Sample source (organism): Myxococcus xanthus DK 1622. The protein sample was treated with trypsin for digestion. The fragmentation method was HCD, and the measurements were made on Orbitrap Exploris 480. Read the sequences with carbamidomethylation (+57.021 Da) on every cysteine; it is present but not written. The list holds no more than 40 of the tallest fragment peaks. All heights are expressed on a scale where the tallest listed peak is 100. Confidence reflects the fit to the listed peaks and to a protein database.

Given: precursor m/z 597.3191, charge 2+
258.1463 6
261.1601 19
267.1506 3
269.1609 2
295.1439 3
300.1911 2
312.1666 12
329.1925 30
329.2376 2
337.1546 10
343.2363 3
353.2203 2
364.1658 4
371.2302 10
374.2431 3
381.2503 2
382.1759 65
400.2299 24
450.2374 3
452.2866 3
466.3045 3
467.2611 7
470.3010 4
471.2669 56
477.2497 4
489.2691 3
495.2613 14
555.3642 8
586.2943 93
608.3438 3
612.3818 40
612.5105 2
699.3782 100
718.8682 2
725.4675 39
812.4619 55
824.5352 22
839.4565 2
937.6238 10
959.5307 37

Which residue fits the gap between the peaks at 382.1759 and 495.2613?
Observed difference: 113.0854. Matching residue: leucine or isoleucine (L/I). Residue mass: 113.0841.

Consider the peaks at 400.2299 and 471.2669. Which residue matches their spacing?
Subtraction gives 71.0370, which matches the residue mass of alanine (A) (71.0371).

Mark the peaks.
{"261.1601": "FL internal", "267.1506": "FF-CO internal", "295.1439": "FF internal", "312.1666": "y3-NH3", "329.1925": "y3", "364.1658": "b3-H2O", "374.2431": "FLL internal", "382.1759": "b3", "400.2299": "y4", "471.2669": "y5", "477.2497": "b4-H2O", "489.2691": "FLLD internal", "495.2613": "b4", "586.2943": "y6", "608.3438": "b5", "699.3782": "y7", "812.4619": "y8", "959.5307": "y9"}

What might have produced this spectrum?
SFFLLDAAPGR [99%]
Likely also present: ASVLVLGPLVAR, charge 2, m/z 597.88; its peaks: b3 258.1463, b4 371.2302, y5 555.3642, y6 612.3818, y7 725.4675, y8 824.5352, y9 937.6238